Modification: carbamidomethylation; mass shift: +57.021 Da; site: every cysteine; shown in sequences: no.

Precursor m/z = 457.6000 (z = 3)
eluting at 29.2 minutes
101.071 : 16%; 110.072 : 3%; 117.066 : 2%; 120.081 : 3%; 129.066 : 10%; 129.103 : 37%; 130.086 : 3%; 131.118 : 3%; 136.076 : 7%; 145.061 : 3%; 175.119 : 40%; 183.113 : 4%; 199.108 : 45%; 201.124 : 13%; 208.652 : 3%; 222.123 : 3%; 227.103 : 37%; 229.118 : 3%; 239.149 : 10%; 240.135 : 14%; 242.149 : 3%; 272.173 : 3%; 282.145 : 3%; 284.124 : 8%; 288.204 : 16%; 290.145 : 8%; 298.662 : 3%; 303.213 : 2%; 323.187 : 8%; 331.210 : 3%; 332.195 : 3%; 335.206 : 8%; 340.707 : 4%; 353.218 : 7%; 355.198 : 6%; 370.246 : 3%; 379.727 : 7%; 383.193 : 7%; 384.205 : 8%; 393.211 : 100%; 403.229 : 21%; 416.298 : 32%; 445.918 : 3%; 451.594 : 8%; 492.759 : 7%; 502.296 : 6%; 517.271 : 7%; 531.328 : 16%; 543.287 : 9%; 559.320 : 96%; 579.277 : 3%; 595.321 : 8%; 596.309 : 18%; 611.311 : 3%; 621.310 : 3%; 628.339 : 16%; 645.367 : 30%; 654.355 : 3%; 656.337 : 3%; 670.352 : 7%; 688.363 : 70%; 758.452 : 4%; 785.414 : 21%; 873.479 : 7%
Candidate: QKLQDLNDLRK (0.90)
Modifications: none
Elemental formula: C58H103N19O19
Mass error: +7.6 ppm
Cleavages seen: 7 of 10
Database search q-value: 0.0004
Organism: Homo sapiens
Measured neutral mass: 1369.778 Da
Order not shown by the fragments: Q1-L3, R10-K11
Assigned peaks: 303.21 = y2; 416.30 = y3; 208.65 = y3 2+; 531.33 = y4; 645.37 = y5; 323.19 = y5 2+; 758.45 = y6; 379.73 = y6 2+; 873.48 = y7; 370.25 = b3; 129.10 = y1-H2O; 130.09 = y1-NH3; 628.34 = y5-NH3; 492.76 = y8-NH3 2+; 239.15 = b2-H2O; 240.14 = b2-NH3; 120.08 = b2-H2O 2+; 353.22 = b3-NH3; 595.32 = b5-H2O; 596.31 = b5-NH3; 355.20 = b6-NH3 2+; 101.07 = a1; 451.59 = prec-H2O 3+
Another precursor seems to contribute: GAPEGVIDR (2+, m/z 457.24): 129.07 = b2; 175.12 = y1; 290.15 = y2; 403.23 = y3; 502.30 = y4; 559.32 = y5; 688.36 = y6; 785.41 = y7

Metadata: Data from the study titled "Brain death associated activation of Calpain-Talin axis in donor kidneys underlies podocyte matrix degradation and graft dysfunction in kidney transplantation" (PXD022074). The sample was obtained from Homo sapiens. Experimental condition: run type: fraction series; material: kidney cortex biopsy, pooled; fraction: gel slice 08. The protease used was trypsin. Recorded on Q Exactive HF.